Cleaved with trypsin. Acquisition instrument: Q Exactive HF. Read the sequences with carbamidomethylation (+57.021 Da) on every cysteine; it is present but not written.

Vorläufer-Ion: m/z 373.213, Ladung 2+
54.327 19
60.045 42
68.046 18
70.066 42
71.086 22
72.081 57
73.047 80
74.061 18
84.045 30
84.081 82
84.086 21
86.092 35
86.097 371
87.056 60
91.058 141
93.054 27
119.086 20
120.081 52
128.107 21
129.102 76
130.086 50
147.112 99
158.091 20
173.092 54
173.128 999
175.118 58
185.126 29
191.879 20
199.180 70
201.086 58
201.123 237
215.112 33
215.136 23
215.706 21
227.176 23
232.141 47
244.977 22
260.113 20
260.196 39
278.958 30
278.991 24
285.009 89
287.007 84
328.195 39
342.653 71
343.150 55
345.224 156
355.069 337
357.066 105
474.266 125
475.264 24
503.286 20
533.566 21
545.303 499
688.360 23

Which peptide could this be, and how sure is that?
{"SLAELGR": "99%"}

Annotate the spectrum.
y1 = 175.118 | y2 = 232.141 | y3 = 345.224 | y4 = 474.266 | y5 = 545.303 | b2 = 201.123 | y1-NH3 = 158.091 | y2-NH3 = 215.112 | y3-NH3 = 328.195 | a1 = 60.045 | a2 = 173.128 | int AE-CO = 173.092 | int LA = 185.126 | int AE = 201.086 | E-H2O immonium = 84.045 | L/I immonium = 86.097

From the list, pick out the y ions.
y1, y2, y3, y4 and y5.

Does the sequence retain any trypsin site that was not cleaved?
Missed cleavages: none.

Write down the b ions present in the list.
b2.